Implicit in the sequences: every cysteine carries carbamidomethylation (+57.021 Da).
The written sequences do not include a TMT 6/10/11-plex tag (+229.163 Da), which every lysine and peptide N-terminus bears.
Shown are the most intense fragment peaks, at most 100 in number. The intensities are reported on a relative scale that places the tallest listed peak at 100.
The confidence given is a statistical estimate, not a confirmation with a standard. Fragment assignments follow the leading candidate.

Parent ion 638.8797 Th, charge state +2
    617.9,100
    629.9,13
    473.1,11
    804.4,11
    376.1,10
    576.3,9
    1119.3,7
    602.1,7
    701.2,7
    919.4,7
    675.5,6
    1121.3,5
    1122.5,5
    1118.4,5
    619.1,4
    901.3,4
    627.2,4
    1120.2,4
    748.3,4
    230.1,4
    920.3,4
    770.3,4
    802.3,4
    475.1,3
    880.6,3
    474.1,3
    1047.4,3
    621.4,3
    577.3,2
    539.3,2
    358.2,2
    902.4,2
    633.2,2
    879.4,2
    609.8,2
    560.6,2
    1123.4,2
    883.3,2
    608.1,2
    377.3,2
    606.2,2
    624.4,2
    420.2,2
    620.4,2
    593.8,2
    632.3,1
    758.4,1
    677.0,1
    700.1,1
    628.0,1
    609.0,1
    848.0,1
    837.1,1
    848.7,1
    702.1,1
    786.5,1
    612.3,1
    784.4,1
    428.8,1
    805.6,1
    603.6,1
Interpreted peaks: 376.1 (y1 +K); 475.1 (y2 +V); 576.3 (y3 +T); 675.5 (y4 +V); 804.4 (y5 +E); 919.4 (y6 +D); 473.1 (b2 +QD); 602.1 (b3 +E); 701.2 (b4 +V); 802.3 (b5 +T); 629.9 (parent-H2O++); 377.3 (y1 iso1); 474.1 (b2 iso1); 577.3 (y3 iso1); 702.1 (b4 iso1); 920.3 (y6 iso1)
Top hit: QDEVTVK
P(correct): 0.98
Modified residues: only the fixed ones; Chemical formula: C50[13C]8H99N11[15N]2O18; Theoretical neutral mass: 1275.7440 Da; Mass error: +0.7 ppm; Cleavages seen: 6 of 6; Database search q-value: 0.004; Taxon: Mus musculus; Precursor neutral mass: 1275.745 Da; Residues whose order the peaks leave open: none

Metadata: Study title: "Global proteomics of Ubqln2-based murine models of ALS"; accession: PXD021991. Species in the dataset: Homo sapiens and Mus musculus. The study asks how loss or mutation of the proteasome shuttle UBQLN2, linked to familial ALS/FTD, changes the proteome of mouse neural tissue. This dataset is one TMT10-plex of hippocampus from Ubqln2 knockout and wild-type littermate male mice. It was split into 12 high-pH reversed-phase fractions, each analysed by SPS-MS3. Sample conditions: material: hippocampus; tmt channels: Ubqln2 knockout and wild type littermates mixed; method: TMT10-plex SPS-MS3, Orbitrap Fusion; fraction: 9. Cleavage enzyme: trypsin. Fragmentation = CID. Fragment tolerance: 0.5 m/z.